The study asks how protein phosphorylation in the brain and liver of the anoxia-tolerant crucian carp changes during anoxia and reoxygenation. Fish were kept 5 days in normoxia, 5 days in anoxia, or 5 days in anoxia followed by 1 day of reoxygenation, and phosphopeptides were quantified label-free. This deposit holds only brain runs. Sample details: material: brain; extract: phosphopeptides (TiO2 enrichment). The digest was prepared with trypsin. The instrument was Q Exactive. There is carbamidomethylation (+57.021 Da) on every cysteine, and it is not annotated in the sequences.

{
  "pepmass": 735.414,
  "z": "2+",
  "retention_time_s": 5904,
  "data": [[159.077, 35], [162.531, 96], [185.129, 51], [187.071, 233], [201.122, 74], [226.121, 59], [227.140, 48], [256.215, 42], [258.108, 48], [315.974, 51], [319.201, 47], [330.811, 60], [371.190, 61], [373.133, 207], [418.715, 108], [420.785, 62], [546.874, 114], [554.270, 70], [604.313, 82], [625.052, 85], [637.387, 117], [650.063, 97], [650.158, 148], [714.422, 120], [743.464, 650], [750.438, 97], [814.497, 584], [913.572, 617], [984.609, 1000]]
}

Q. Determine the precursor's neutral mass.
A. With 1.00728 as the proton mass, (m/z − 1.00728) × 2 = 1468.813 Da.

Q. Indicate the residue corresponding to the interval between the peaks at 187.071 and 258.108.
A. The two peaks differ by 71.037; this matches alanine (A), residue mass 71.037.

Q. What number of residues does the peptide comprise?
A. 15 amino acid residues.

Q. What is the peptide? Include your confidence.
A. GEADIAVAPLTLTAK
P(correct): 0.99
Alternatives: none in contention

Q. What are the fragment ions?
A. y10 = 984.609, y7 = 743.464, y9 = 913.572, y8 = 814.497, b2 = 187.071, b4 = 373.133, y2-NH3 = 201.122, int ADIA = 371.190, int IA = 185.129, b3 = 258.108, y3 = 319.201, a2 = 159.077

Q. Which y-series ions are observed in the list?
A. y3, y7, y8, y9 and y10.

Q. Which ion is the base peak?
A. Identity of m/z 984.609: y10 - the last 10 residues (AVAPLTLTAK), charge 1+.

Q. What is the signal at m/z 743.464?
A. m/z 743.464, ion y7, the last 7 residues (PLTLTAK), charge 1+.